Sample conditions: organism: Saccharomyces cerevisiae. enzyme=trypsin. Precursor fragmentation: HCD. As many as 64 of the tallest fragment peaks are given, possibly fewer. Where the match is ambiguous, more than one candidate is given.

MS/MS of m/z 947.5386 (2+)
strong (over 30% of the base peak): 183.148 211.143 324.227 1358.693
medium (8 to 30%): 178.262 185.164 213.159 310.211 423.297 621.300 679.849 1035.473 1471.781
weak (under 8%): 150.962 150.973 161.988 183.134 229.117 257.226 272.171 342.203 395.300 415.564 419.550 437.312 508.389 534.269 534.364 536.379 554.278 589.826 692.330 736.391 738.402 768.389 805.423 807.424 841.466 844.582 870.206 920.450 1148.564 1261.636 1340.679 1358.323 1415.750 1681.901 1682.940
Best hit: VLPILPLIDDLASWNSK, 99%
Modifications: none | Monoisotopic mass: 1893.0612 Da | Mass error: +0.8 ppm | Intensity explained: 85% | Bond coverage: 12 of 16 | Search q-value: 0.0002 | Observed mass: 1893.063 Da
Matched peaks: y4 534.269 | y5 621.300 | y6 692.330 | y7 805.423 | y8 920.450 | y9 1035.473 | y10 1148.564 | y11 1261.636 | y12 1358.693 | y12^2+ 679.849 | y13 1471.781 | y13^2+ 736.391 | y15 1681.901 | y15^2+ 841.466 | b2 213.159 | b3 310.211 | b4 423.297 | b5 536.379 | y12-H2O 1340.679 | a2 185.164 | a4 395.300 | a5 508.389 | internal LP-CO 183.148 | internal LP 211.143 | internal ID 229.117 | internal LPI 324.227 | internal LID 342.203 | internal LPIL 437.312 | internal PILPL 534.364 | internal PLIDD 554.278